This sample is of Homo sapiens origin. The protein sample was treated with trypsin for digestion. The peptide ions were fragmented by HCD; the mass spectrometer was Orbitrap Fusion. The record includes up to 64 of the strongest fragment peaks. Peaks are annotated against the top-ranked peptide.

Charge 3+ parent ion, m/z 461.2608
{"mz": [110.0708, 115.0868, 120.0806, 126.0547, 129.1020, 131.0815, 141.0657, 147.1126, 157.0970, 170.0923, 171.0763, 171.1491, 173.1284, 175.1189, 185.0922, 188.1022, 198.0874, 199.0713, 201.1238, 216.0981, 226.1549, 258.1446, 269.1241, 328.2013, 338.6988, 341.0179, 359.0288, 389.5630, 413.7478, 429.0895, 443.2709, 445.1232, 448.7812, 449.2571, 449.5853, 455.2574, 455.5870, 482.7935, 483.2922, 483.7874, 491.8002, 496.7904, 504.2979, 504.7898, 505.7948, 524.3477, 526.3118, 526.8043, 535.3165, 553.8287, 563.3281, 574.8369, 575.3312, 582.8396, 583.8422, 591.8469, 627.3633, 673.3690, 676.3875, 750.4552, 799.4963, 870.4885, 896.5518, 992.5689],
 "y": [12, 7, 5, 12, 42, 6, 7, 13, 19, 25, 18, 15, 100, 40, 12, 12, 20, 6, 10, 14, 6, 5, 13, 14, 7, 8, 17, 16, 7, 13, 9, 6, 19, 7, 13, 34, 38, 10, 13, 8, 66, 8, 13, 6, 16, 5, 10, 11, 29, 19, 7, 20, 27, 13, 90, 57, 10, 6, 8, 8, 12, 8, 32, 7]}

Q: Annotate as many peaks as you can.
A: 175.12 is y1; 443.27 is y7^2; 491.80 is y8^2; 535.32 is y9^2; 583.84 is y10^2; 389.56 is y10^3; 627.36 is y11^2; 216.10 is b2; 482.79 is y8-H2O^2; 526.31 is y9-H2O^2; 526.80 is y9-NH3^2; 574.84 is y10-H2O^2; 575.33 is y10-NH3^2; 198.09 is b2-H2O; 199.07 is b2-NH3; 188.10 is a2; 455.26 is prec-H2O^3; 455.59 is prec-NH3^3; 157.10 is int SP-CO; 185.09 is int SP

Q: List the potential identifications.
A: QSPSPSTRPIRR
Confidence: firm, 99%
Lower-ranked matches: none close